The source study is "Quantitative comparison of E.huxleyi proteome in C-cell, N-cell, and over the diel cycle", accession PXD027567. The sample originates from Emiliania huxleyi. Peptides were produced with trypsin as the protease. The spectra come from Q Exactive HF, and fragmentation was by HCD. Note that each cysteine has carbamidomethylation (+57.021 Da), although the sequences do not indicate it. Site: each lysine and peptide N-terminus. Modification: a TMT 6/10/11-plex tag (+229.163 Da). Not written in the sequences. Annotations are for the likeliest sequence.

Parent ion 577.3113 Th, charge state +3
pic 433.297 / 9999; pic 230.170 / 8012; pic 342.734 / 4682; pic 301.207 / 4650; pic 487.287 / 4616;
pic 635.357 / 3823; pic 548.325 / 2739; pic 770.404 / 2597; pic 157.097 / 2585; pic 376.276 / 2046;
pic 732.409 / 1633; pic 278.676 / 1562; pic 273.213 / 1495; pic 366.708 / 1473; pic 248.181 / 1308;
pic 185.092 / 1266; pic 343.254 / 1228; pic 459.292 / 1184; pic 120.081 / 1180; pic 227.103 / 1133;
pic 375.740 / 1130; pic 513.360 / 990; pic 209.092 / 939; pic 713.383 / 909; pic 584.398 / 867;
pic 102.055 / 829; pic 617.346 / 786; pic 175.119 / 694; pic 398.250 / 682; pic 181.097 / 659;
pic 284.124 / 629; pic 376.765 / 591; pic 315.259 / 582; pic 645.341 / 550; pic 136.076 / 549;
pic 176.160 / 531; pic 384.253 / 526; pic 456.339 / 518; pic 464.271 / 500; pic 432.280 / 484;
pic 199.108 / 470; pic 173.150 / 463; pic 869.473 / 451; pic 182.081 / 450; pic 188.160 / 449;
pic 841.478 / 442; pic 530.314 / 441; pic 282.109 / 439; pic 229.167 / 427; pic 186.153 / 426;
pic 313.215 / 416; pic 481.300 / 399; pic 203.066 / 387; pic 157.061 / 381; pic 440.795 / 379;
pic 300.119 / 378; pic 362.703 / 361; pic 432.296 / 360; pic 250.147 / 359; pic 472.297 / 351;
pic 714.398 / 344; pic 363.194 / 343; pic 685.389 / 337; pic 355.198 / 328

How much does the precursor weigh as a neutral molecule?
The neutral mass is 1728.912 Da, from (m/z − 1.00728) × 3.

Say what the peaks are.
376.276 (y1); 433.297 (y2); 548.325 (y3); 635.357 (y4); 732.409 (y5); 366.708 (y5++); 301.207 (b1); 487.287 (b2); 713.383 (b4); 770.404 (b5); 869.473 (b6); 530.314 (y3-H2O); 617.346 (y4-H2O); 714.398 (y5-H2O); 273.213 (a1); 459.292 (a2); 685.389 (a4); 841.478 (a6); 157.097 (int(GV)); 185.092 (int(PS)); 199.108 (int(PE-CO)); 203.066 (int(SD)); 209.092 (int(PE-H2O)); 227.103 (int(PE)); 282.109 (int(PSD-H2O)); 284.124 (int(PEG)); 300.119 (int(PSD)); 102.055 (immonium E); 230.170 (whole tag)

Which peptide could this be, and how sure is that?
AWPEGVEPSDGK
How sure: very strong

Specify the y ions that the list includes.
y1, y2, y3, y4 and y5.

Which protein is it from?
CSD domain-containing protein (EMIHUDRAFT_434382, R1F6X1), residues 93 to 104.